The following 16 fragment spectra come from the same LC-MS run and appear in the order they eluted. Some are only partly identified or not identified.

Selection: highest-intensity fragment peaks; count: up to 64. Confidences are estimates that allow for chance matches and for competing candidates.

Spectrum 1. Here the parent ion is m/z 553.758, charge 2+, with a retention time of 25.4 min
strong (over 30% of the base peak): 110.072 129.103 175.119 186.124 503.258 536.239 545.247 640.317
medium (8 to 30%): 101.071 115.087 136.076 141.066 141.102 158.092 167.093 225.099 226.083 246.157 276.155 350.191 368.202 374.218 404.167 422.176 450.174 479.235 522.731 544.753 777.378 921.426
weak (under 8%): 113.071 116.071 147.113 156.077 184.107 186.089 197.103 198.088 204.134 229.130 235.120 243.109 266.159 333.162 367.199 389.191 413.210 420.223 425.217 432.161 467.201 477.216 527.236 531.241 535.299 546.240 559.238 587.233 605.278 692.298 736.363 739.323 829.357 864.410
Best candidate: (+57.02)-QGSHHEQAR, leaning
Ions assigned: 110.07 is imm. H, 175.12 is y1, 545.25 is precursor-NH3^2+, 640.32 is y5, 503.26 is y4, 544.75 is precursor-H2O^2+, 158.09 is a1, 374.22 is y3, 450.17 is b4-NH3, 422.18 is b7-H2O^2+, 225.10 is b2-H2O, 777.38 is y6, 226.08 is b2-NH3, 101.07 is imm. Q, 246.16 is y2, 921.43 is y8, 404.17 is internal HHE, 864.41 is y7, 243.11 is b2, 229.13 is y2-NH3, 186.09 is b1, 389.19 is y6^2+, 587.23 is b5-NH3, 467.20 is b4

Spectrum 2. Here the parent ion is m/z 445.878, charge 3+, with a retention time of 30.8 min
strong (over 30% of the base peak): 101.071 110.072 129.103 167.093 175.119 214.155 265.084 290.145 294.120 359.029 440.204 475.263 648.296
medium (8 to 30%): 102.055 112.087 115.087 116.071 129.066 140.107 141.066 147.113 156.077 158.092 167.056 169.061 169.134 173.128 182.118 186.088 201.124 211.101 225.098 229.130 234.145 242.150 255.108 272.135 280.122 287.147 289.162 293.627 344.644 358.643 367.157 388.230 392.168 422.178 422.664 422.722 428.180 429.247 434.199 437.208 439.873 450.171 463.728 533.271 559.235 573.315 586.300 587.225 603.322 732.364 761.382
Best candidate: QGSHH(+57.02)EQSVNR, leaning
Ions assigned: 175.12 is y1, 110.07 is imm. H, 101.07 is a1, 475.26 is y4, 440.20 is precursor-NH3^3+, 294.12 is b5-NH3^2+, 102.06 is imm. E, 732.36 is y6, 603.32 is y5, 439.87 is precursor-H2O^3+, 229.13 is y4-H2O^2+, 289.16 is y2, 158.09 is a2, 388.23 is y3, 186.09 is b2, 225.10 is internal SH, 272.14 is y2-NH3, 586.30 is y5-NH3, 169.06 is b2-NH3, 293.63 is b5-H2O^2+, 112.09 is imm. R-NH3, 255.11 is b3-H2O, 463.73 is y7^2+, 367.16 is b6^2+, 392.17 is b4-H2O, 422.18 is b7-H2O^2+, 358.64 is b6-NH3^2+

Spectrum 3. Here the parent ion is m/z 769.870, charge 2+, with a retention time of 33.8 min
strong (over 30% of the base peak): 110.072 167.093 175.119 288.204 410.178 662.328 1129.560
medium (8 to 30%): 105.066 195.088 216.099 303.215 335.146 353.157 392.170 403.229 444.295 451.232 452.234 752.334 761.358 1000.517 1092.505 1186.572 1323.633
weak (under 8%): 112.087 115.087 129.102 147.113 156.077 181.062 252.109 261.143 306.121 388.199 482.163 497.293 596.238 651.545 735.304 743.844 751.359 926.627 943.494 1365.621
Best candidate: SQHGESESTVH(+57.02)KR, leaning
Ions assigned: 167.09 is internal HG-CO, 175.12 is y1, 110.07 is imm. H, 1129.56 is y9, 662.33 is y11^2+, 410.18 is b4, 1186.57 is y10, 353.16 is b3, 1323.63 is y11, 216.10 is b2, 1000.52 is y8, 195.09 is internal HG, 335.15 is b3-H2O, 303.22 is y2, 761.36 is precursor-NH3^2+, 392.17 is b4-H2O, 497.29 is y3, 112.09 is imm. R-NH3

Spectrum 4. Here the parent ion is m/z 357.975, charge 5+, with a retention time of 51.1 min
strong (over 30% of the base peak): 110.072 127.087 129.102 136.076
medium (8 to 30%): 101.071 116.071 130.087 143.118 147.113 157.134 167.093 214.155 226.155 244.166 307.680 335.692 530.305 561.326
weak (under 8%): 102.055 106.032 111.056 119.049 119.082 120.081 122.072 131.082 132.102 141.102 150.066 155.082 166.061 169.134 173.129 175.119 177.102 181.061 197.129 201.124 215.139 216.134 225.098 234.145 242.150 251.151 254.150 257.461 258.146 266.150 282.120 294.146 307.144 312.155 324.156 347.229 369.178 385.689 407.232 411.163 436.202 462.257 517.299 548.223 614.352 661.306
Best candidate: (+57.02)-HSEHIHTQAGSHYPK, tentative; alternatively H(+57.02)SEHIHTQAGSHYPK, doubtful
Ions assigned (first sequence): 110.07 is imm. H, 136.08 is imm. Y, 129.10 is y1-H2O, 147.11 is y1, 244.17 is y2, 167.09 is a1, 130.09 is y1-NH3, 226.16 is y2-H2O, 101.07 is imm. Q, 548.22 is b4, 282.12 is b2, 407.23 is y3, 661.31 is b5, 411.16 is b3, 102.06 is imm. E, 251.15 is internal HI, 225.10 is internal SH

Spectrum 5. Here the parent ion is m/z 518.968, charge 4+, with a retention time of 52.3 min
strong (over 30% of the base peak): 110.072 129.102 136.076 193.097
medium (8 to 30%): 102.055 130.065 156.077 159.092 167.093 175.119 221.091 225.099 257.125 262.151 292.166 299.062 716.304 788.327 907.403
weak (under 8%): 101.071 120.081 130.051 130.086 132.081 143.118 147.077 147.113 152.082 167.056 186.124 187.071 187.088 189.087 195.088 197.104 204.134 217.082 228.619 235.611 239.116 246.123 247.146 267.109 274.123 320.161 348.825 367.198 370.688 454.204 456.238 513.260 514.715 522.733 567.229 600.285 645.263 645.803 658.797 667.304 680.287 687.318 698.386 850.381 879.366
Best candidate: HSSWSEGEEHGYSSGH(+57.02)SR, leaning
Ions assigned: 110.07 is imm. H, 136.08 is imm. Y, 193.10 is internal GY-CO, 159.09 is imm. W, 102.06 is imm. E, 225.10 is b2, 167.09 is internal HG-CO, 221.09 is internal GY, 262.15 is y2, 907.40 is y8, 175.12 is y1, 788.33 is y14^2+, 687.32 is y6, 522.73 is y9^2+, 680.29 is y12^2+, 195.09 is internal HG, 454.20 is y8^2+, 850.38 is y7, 217.08 is internal SE, 187.07 is internal EG, 228.62 is y3^2+, 189.09 is internal SE-CO, 197.10 is a2, 239.12 is internal EH-CO, 567.23 is b5-H2O, 348.83 is y9^3+, 600.29 is y5, 514.72 is precursor-NH3^4+, 267.11 is internal EH

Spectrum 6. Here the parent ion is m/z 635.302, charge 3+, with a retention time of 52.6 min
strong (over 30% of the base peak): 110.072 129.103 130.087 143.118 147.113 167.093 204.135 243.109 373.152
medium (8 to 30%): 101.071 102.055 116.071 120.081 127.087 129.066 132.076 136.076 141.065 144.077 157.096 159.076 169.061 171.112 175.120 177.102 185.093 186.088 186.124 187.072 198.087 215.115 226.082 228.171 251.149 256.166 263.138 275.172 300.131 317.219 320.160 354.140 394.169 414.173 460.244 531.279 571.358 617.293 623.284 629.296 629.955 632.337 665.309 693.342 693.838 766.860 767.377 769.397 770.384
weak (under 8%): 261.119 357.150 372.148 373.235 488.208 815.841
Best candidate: (+43.01)-EAGQFGHDIHHTAGQAGK, doubtful
Ions assigned: 110.07 is imm. H, 129.10 is y1-H2O, 204.14 is y2, 147.11 is y1, 130.09 is y1-NH3, 101.07 is imm. Q, 632.34 is y7, 769.40 is y8, 275.17 is y3, 120.08 is imm. F, 186.12 is y2-H2O, 102.06 is imm. E, 629.30 is precursor-H2O^3+, 226.08 is b2-H2O

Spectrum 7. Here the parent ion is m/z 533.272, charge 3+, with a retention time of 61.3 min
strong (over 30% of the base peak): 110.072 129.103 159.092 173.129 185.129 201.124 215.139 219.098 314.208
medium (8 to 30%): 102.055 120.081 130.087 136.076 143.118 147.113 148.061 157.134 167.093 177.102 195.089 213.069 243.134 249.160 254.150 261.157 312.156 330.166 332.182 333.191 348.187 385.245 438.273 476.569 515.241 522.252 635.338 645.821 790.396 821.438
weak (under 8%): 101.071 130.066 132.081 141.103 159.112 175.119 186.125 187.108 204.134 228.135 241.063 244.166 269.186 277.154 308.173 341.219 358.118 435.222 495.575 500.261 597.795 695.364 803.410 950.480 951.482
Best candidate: LGHGVH(+57.02)HGVNEAWK, doubtful; alternatively LGHGVHH(+57.02)GVNEAWK, doubtful
Ions assigned (first sequence): 110.07 is imm. H, 159.09 is imm. W, 129.10 is y1-H2O, 147.11 is y1, 130.09 is y1-NH3, 143.12 is a2, 333.19 is y2, 102.06 is imm. E, 476.57 is y12^3+, 645.82 is y11^2+, 308.17 is b3, 803.41 is y7, 495.58 is y13^3+, 597.80 is b11^2+, 951.48 is b9

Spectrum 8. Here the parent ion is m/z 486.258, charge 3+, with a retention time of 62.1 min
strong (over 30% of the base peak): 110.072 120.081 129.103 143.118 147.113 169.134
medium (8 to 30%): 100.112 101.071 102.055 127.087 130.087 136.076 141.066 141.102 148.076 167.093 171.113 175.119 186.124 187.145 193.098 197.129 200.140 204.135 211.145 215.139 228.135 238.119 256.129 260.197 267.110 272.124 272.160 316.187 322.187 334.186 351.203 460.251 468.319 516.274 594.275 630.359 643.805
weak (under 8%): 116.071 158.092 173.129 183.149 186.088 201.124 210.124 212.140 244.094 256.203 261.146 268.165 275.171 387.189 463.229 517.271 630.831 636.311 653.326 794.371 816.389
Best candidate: (+26.02)-VAHEINHGIGQAGK, fairly confident
From protein: Suprabasin (SBSN, Q6UWP8)
Location: 97-110
Ions assigned: 110.07 is imm. H, 129.10 is y1-H2O, 147.11 is y1, 169.13 is a2, 186.12 is y2-H2O, 130.09 is y1-NH3, 197.13 is b2, 101.07 is imm. Q, 204.14 is y2, 630.36 is y7, 228.14 is internal GIG, 460.25 is y5, 102.06 is imm. E, 334.19 is b3, 275.17 is y3, 463.23 is b4, 630.83 is y12^2+

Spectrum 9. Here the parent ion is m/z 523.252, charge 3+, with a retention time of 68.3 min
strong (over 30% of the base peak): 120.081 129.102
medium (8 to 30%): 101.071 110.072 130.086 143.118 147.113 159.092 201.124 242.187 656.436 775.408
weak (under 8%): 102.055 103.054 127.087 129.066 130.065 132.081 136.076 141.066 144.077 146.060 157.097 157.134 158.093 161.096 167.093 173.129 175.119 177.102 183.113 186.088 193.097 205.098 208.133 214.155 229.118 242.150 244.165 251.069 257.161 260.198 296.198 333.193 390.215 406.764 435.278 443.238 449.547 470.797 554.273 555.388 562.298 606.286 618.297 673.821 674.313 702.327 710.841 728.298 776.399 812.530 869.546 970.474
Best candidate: FGQGAHH(+57.02)GLSEGWK, leaning
Ions assigned: 120.08 is imm. F, 129.10 is y1-H2O, 147.11 is y1, 159.09 is imm. W, 130.09 is y1-NH3, 110.07 is imm. H, 101.07 is imm. Q, 201.12 is internal LS, 186.09 is internal GQ, 177.10 is a2, 205.10 is b2, 776.40 is y7, 710.84 is y13^2+, 129.07 is internal GA, 618.30 is y11^2+, 390.22 is y3, 173.13 is internal LS-CO, 673.82 is y12-NH3^2+, 970.47 is y8, 606.29 is y5, 333.19 is y2, 183.11 is internal LS-H2O, 158.09 is internal GQ-CO, 554.27 is y9^2+, 102.06 is imm. E

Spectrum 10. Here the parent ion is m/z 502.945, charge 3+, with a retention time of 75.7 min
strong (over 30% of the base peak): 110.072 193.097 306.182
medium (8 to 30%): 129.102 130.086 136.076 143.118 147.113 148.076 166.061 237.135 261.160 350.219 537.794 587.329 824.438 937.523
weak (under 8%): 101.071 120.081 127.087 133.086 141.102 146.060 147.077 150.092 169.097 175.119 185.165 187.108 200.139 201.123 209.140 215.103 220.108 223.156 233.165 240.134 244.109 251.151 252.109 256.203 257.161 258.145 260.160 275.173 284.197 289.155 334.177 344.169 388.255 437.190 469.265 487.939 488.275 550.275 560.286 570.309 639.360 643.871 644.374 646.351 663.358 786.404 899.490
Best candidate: (+57.02)-YIVHLGQHNLQK, fairly confident
From protein: Kallikrein-11 (KLK11, Q9UBX7)
Location: 100-111
Ions assigned: 193.10 is a1, 306.18 is a2, 110.07 is imm. H, 129.10 is y1-H2O, 237.14 is internal VH, 147.11 is y1, 537.79 is y9^2+, 350.22 is internal IVH, 130.09 is y1-NH3, 824.44 is y7, 136.08 is imm. Y, 937.52 is y8, 587.33 is y10^2+, 334.18 is b2, 258.15 is y2-NH3, 251.15 is internal HL, 209.14 is internal VH-CO, 223.16 is internal HL-CO, 101.07 is imm. Q, 257.16 is y2-H2O, 639.36 is y5, 644.37 is y11^2+ isotope, 643.87 is y11^2+, 275.17 is y2, 560.29 is b9^2+, 469.27 is y8^2+, 570.31 is b4, 437.19 is internal GQHN, 388.26 is y3, 252.11 is internal HN

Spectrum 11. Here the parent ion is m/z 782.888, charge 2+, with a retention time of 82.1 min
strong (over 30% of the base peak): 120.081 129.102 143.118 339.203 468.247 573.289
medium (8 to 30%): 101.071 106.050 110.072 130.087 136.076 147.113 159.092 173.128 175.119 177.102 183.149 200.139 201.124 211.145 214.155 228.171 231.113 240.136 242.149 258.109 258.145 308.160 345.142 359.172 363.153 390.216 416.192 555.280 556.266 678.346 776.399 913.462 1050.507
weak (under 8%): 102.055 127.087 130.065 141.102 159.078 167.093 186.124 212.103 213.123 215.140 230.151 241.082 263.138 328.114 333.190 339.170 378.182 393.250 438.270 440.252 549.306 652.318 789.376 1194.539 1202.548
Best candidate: (+26.02)-FGQGVHHGLSEGWK, fairly confident
From protein: Suprabasin (SBSN, Q6UWP8)
Ions assigned: 129.10 is y1-H2O, 120.08 is imm. F, 110.07 is imm. H, 101.07 is imm. Q, 147.11 is y1, 159.09 is imm. W, 416.19 is b4, 130.09 is y1-NH3, 913.46 is y8, 390.22 is y3, 776.40 is y7, 258.15 is internal GLS, 359.17 is b3, 240.14 is internal GLS-H2O, 1050.51 is y9, 231.11 is b2, 102.06 is imm. E, 333.19 is y2, 652.32 is b6, 789.38 is b7

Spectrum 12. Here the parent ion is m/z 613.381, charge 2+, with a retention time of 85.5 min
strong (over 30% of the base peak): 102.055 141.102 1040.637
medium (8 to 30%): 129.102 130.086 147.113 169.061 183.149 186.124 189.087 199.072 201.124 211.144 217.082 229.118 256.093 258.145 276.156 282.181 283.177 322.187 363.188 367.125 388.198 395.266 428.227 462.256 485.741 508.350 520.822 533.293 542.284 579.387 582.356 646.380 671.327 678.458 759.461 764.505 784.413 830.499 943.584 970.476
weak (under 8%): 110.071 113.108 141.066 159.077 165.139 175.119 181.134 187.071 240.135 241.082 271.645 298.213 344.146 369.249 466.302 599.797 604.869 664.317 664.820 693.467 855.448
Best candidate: (+57.02)-KPIALIAVSEK, fairly confident
From protein: N-fatty-acyl-amino acid synthase/hydrolase PM20D1 (PM20D1, Q6GTS8)
Location: 232-242
Ions assigned: 1040.64 is y10, 102.06 is imm. E, 363.19 is y3, 830.50 is y8, 147.11 is y1, 129.10 is y1-H2O, 186.12 is b1, 395.27 is internal PIAL, 282.18 is b5-NH3^2+, 943.58 is y9, 579.39 is internal PIALIA, 533.29 is y5, 283.18 is b2, 130.09 is y1-NH3, 258.15 is y2-H2O, 646.38 is y6, 462.26 is y4, 520.82 is y10^2+, 508.35 is internal PIALI, 276.16 is y2, 759.46 is y7, 764.51 is b7, 693.47 is b6, 604.87 is precursor-NH3^2+, 369.25 is internal ALIA, 298.21 is internal IAL

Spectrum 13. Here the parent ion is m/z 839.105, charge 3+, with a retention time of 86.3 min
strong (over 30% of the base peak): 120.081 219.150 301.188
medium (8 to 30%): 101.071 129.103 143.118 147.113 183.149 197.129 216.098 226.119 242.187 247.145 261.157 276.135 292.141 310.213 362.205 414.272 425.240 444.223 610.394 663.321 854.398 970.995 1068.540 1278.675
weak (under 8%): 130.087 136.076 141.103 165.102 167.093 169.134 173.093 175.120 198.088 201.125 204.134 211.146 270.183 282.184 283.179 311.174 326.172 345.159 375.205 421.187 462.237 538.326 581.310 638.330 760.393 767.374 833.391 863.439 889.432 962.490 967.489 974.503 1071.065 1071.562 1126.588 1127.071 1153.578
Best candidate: VFQSLPH(+57.02)ENKPLTLSNYQTNK, tentative; alternatively VFQSLPHE(+57.02)NKPLTLSNYQTNK, doubtful
Ions assigned (first sequence): 120.08 is imm. F, 219.15 is a2, 101.07 is imm. Q, 129.10 is y1-H2O, 247.15 is b2, 971.00 is y16^2+, 1278.68 is y11, 663.32 is internal PH(+57.02)ENK, 854.40 is y7, 147.11 is y1, 261.16 is y2, 362.21 is y3, 1068.54 is y9, 444.22 is b4-H2O, 462.24 is b4, 375.21 is b3, 1071.56 is y18^2+ isotope, 136.08 is imm. Y, 130.09 is y1-NH3, 173.09 is y3-NH3^2+, 967.49 is y8, 962.49 is y16-NH3^2+, 1071.07 is y18^2+, 767.37 is y6, 1126.59 is y19-NH3^2+, 421.19 is internal PH(+57.02)E

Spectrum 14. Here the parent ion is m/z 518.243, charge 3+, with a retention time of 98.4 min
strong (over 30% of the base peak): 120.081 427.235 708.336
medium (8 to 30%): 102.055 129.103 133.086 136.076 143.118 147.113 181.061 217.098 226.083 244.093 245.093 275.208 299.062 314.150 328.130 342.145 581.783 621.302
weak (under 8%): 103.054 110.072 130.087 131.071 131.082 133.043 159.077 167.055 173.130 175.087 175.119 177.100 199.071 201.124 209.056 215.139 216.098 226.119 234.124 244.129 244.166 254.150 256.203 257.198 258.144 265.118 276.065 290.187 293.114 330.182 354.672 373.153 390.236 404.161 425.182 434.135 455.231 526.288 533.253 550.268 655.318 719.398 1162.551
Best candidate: ENFPN(-17.03)FLSAC(+57.02)DKK, leaning
Ions assigned: 120.08 is imm. F, 708.34 is y6, 129.10 is y1-H2O, 275.21 is y2, 226.08 is b2-H2O, 147.11 is y1, 581.78 is y10^2+, 245.09 is internal N(-17.03)F, 621.30 is y5, 244.09 is b2, 102.06 is a1, 342.15 is internal FPN(-17.03), 217.10 is internal N(-17.03)F-CO, 130.09 is y1-NH3, 133.04 is imm. C(cam), 550.27 is y4, 276.07 is internal C(+57.02)D, 201.12 is internal LS, 533.25 is y9^2+, 244.13 is internal DK, 131.08 is internal SA-CO, 655.32 is y11^2+, 173.13 is internal LS-CO, 390.24 is y3, 404.16 is internal C(+57.02)DK, 159.08 is internal SA, 455.23 is internal PN(-17.03)FL, 354.67 is y6^2+, 434.14 is internal SAC(+57.02)D, 216.10 is a2, 1162.55 is y10, 373.15 is b3-H2O, 257.20 is y2-H2O

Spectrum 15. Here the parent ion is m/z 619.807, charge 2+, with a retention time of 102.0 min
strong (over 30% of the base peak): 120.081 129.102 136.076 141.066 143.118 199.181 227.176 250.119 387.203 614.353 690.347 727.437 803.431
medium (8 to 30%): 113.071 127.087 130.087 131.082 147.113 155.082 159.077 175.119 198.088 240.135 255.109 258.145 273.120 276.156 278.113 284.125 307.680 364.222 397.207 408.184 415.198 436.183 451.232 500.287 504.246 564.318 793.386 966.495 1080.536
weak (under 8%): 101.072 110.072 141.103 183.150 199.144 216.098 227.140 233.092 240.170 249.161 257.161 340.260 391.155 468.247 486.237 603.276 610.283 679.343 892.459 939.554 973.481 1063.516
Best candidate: GTNYLAD(-18.01)VFEK, tentative; alternatively GTNYLADVFE(-18.01)K, tentative
From protein: Protein S100-A7 (S100A7, P31151)
Location: 51-61
Ions assigned (first sequence): 690.35 is y6, 120.08 is imm. F, 803.43 is y7, 136.08 is imm. Y, 129.10 is y1-H2O, 141.07 is b2-H2O, 273.12 is b3, 255.11 is b3-H2O, 966.50 is y8, 131.08 is a2, 147.11 is y1, 276.16 is y2, 159.08 is b2, 258.15 is y2-H2O, 415.20 is internal AD(-18.01)VF, 130.09 is y1-NH3, 1080.54 is y9, 436.18 is b4, 603.28 is b6-NH3, 1063.52 is y9-NH3

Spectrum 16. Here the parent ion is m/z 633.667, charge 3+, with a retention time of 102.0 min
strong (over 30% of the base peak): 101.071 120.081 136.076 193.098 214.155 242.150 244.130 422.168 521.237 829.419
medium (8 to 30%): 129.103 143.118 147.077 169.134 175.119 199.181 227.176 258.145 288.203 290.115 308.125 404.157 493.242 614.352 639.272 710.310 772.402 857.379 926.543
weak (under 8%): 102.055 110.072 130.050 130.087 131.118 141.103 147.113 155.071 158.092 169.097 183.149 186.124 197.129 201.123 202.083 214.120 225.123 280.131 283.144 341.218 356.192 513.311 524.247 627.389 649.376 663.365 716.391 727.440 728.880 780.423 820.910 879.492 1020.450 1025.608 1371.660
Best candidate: (+57.02)-ALNSMGQDLERPLELR, tentative
Ions assigned: 214.16 is a2, 101.07 is a1, 242.15 is b2, 829.42 is y14^2+, 404.16 is internal SMGQ, 175.12 is y1, 288.20 is y2, 772.40 is y13^2+, 663.37 is y11^2+, 820.91 is y14-NH3^2+, 513.31 is y8^2+, 102.06 is imm. E, 627.39 is y5, 158.09 is y1-NH3, 1025.61 is y8, 356.19 is b3, 728.88 is y12^2+

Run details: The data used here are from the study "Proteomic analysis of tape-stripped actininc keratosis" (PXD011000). Sample source (organism): Homo sapiens. The study evaluates tape stripping of the stratum corneum as a non-invasive way to profile the skin proteome in actinic keratosis. Tape strips from lesional and normal skin of five patients were analysed by label-free LC-MS/MS, each in two technical replicate injections. The sample: material: skin stratum corneum (tape strip); clinical group: actinic keratosis lesion. enzyme=trypsin. Instrument: Q Exactive, HCD.